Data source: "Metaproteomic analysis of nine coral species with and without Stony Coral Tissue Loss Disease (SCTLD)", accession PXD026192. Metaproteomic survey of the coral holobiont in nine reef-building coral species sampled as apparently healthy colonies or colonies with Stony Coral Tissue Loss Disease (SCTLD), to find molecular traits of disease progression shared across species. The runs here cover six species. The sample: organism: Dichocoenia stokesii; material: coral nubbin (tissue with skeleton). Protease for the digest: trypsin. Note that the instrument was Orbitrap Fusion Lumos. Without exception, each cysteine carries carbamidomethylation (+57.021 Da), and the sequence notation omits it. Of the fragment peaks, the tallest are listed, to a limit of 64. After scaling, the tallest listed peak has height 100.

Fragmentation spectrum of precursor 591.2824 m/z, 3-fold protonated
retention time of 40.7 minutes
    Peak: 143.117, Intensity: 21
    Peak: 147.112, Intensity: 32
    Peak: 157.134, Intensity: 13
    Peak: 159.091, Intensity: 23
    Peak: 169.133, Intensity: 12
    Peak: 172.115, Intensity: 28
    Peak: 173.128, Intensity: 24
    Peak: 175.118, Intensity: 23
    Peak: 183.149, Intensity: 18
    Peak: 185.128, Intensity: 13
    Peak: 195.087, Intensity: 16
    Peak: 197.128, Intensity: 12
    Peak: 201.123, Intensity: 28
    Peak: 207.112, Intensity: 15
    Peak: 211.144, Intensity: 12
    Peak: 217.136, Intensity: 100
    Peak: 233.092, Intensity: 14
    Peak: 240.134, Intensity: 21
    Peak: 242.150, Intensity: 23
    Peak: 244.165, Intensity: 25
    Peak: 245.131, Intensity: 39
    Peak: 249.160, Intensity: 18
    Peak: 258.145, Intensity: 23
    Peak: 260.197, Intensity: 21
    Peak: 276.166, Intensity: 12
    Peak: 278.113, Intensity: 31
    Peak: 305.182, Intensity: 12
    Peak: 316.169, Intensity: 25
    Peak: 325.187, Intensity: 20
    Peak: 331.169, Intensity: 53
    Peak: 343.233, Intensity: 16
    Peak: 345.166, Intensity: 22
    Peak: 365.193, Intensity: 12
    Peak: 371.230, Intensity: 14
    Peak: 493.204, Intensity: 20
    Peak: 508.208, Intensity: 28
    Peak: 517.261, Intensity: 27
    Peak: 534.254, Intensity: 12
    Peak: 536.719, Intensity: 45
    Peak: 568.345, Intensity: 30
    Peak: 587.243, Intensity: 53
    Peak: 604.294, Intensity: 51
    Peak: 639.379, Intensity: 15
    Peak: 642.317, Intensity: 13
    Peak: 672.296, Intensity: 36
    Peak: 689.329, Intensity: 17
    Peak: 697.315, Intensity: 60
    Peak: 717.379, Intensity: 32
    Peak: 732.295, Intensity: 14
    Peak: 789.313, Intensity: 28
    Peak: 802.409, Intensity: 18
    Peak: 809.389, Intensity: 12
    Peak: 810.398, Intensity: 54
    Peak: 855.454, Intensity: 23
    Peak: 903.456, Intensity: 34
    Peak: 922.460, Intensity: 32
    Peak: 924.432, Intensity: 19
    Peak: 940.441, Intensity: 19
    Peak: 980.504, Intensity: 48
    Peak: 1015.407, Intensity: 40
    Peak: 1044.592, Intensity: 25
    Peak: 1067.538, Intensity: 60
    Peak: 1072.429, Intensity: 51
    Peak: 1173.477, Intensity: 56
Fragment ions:
175.118: y1
732.295: y5
789.313: y6
1015.407: y8
508.208: y8^2
1072.429: y9
536.719: y9^2
1173.477: y10
587.243: y10^2
672.296: y12^2
245.131: b2
316.169: b3
217.136: a2
242.150: internal ALG
What it could be: {"MIALGITGPEGHEMCR": 0.99}
Modified residues: only the fixed ones
Precursor error: +2.2 ppm
Observed mass: 1770.825 Da
Residues the ladder does not order: M1-I2, G5-I6, P9-E10, H12-C15